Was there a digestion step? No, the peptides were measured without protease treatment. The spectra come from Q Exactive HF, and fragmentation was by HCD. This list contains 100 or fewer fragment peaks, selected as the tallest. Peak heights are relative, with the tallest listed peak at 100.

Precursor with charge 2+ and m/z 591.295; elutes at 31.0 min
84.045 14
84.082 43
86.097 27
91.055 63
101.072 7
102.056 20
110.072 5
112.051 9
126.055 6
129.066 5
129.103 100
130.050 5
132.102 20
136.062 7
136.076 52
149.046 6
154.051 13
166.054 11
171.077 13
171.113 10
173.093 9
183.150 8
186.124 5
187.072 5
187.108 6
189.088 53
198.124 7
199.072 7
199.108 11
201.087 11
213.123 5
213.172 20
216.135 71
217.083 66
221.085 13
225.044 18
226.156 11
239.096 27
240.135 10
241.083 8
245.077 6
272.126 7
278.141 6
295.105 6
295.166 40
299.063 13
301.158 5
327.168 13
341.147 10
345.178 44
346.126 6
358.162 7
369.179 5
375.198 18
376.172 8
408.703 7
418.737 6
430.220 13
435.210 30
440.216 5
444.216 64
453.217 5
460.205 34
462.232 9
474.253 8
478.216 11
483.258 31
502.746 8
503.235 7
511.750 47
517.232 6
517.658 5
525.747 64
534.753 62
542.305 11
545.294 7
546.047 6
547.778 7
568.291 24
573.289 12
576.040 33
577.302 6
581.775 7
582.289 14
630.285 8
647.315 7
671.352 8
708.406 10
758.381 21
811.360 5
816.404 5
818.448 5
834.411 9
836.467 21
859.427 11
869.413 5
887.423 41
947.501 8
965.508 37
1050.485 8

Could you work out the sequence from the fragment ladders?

Converting the precursor at m/z 591.295 (2+) to neutral mass gives 1180.575 Da.

Reading from the C-terminal end, the y series starts at water plus a proton (19.018):
y1 132.102: +113.084 = L/I
y2 295.166: +163.064 = Y
y? 708.406: +413.240 = a stretch that the mass alone does not identify
y? 836.467: +128.061 = Q
y? 965.508: +129.041 = E
MH+ minus the last y ion: 216.07 = perhaps C + L/I, or D + T, or E + S (order unknown)

b ladder, starting at 1.007 for a proton, read from the N-terminus:
b2 217.083: +216.076 = perhaps C + L/I, or D + T, or E + S (order unknown)
b3 346.126: +129.043 = E
b5 630.285: +284.159 = perhaps Q + R (order unknown)
b6 758.381: +128.096 = K
b7 887.423: +129.042 = E
b8 1050.485: +163.062 = Y
Subtracting water and the last b ion from MH+: 113.09 = L/I

Joining the ladders at b 630.285 and y 708.406: 156.10 = R

What the steps support is [216.076]EQRKEYL; they leave the rest open. L stands for leucine or isoleucine, which have the same mass.

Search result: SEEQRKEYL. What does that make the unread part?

- SE: calculated 216.075, observed 216.076
Calculated mass 1180.572 Da; observed 1180.575 Da.

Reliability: near certain, 99%
Assigned peaks: 132.102 is y1 +L, 295.166 is y2 +Y, 708.406 is y5 +RKE, 836.467 is y6 +Q, 418.737 is y6^2, 965.508 is y7 +E, 483.258 is y7^2, 547.778 is y8^2 +E, 217.083 is b2 +SE, 346.126 is b3 +E, 630.285 is b5 +QR, 758.381 is b6 +K, 887.423 is b7 +E, 444.216 is b7^2, 1050.485 is b8 +Y, 525.747 is b8^2, 818.448 is y6-18, 947.501 is y7-18, 474.253 is y7-18^2, 199.072 is b2-18, 869.413 is b7-18, 435.210 is b7-18^2, 517.232 is b8-17^2, 189.088 is a2, 859.427 is a7, 582.289 is prec-18^2, 542.305 is int. EQRK, 84.045 is E-18 immonium, 84.082 is K-17 immonium, 86.097 is L/I immonium, 101.072 is Q immonium, 102.056 is E immonium, 136.076 is Y immonium